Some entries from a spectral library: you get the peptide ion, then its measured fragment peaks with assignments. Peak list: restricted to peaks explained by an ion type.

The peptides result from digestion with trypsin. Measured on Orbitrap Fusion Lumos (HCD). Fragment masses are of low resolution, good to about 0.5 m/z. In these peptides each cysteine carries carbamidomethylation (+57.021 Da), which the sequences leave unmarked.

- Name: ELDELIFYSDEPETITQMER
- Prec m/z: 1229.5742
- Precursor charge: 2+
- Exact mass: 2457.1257
  peak_mz     int % annotation
   175.14         6        y1
   243.19        11        b2
   340.20        15    b3-H2O
   358.23        31        b3
   359.16         6 b3 isotope
   435.29         7        y3
   469.29        20    b4-H2O
   487.23        32        b4
   488.23         7 b4 isotope
   563.30         7        y4
   572.41        20        a5
   582.32        17    b5-H2O
   600.33        40        b5
   601.32        10 b5 isotope
   664.42        25        y5
   665.43         7 y5 isotope
   685.46         8        a6
   695.44         9    b6-H2O
   713.47        15        b6
   714.47         6 b6 isotope
   777.52         7        y6
   878.52        13        y7
  1104.61        73        y9
  1105.62        37 y9 isotope
  1233.63        33       y10
  1234.65        22 y10 isotope
  1348.71        27       y11
  1349.73        19 y11 isotope
  1417.70         6   y12-H2O
  1435.75        71       y12
  1436.68        47 y12 isotope
  1598.77        72       y13
  1599.78        58 y13 isotope
  1727.85         7   y14-H2O
  1745.85       100       y14
  1746.87        94 y14 isotope
  1858.93        25       y15
  1859.97        27 y15 isotope
Certainty: very high, 99%